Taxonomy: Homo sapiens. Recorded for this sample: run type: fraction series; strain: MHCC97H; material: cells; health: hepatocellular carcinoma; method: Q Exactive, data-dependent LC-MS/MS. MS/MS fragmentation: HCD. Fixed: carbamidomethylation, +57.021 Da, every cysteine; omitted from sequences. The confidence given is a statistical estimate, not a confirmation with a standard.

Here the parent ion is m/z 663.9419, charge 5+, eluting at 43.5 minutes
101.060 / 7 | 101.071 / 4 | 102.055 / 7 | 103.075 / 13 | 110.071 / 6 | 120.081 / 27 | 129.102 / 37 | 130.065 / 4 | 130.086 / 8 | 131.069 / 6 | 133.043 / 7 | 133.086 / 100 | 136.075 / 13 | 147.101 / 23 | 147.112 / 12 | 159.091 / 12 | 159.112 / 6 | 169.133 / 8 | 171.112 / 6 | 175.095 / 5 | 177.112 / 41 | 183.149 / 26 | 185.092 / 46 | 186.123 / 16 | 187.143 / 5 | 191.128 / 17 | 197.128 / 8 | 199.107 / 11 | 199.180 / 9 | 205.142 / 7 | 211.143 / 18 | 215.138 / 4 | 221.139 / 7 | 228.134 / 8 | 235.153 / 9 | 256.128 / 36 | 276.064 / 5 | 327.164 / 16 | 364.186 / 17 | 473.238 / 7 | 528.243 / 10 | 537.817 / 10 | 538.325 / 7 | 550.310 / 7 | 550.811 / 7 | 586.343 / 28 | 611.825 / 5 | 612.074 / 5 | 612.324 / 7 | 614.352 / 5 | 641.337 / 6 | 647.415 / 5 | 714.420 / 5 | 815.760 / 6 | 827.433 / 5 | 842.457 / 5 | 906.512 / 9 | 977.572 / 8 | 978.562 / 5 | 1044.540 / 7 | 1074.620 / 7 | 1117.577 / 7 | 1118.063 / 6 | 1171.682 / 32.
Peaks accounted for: {"110.07": "imm H", "120.08": "imm F", "129.10": "y1-H2O", "130.09": "y1-NH3", "133.04": "imm C(cam)", "147.11": "y1", "159.09": "imm W", "185.09": "b2", "228.13": "a3", "256.13": "b3", "327.16": "b4", "473.24": "internal PLFD", "528.24": "b6", "537.82": "y10++", "586.34": "y11++", "641.34": "internal PTWAGK", "714.42": "y14++", "906.51": "y17++", "977.57": "y9", "1044.54": "y30+++", "1074.62": "y10", "1117.58": "y20++", "1171.68": "y11"}
Proposed peptide: (ac)-AAAANSGSSLPLFDCPTWAGKPPPGLHLDVVK - 0.90
Molecular formula: C150H231N39O44S
Theoretical neutral mass: 3314.6758 Da
Error: -0.8 ppm
Source protein: Nuclear inhibitor of protein phosphatase 1 (PPP1R8, Q12972)
Protein's organism: Homo sapiens
Measured neutral mass: 3314.673 Da